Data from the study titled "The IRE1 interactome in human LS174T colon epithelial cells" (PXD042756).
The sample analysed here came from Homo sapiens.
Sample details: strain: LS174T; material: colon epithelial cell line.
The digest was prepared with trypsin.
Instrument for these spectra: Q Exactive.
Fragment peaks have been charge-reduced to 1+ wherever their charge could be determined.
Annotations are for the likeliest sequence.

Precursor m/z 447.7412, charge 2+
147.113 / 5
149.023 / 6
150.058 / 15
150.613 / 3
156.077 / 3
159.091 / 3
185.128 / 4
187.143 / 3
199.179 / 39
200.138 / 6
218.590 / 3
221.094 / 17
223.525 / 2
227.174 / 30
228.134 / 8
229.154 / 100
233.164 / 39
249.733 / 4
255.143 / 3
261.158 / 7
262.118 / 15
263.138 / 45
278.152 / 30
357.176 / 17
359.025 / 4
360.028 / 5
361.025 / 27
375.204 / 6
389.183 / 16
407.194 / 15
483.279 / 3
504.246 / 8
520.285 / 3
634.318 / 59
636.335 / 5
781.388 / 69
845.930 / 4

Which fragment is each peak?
[(147.113, "y1"), (233.164, "a2"), (261.158, "b2"), (278.152, "y2"), (357.176, "internal-NIE"), (375.204, "b3"), (389.183, "y3-H2O"), (407.194, "y3"), (504.246, "internal-FNIE"), (520.285, "y4"), (634.318, "y5"), (781.388, "y6")]

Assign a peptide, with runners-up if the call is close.
IFNIEMK (prob. 99%)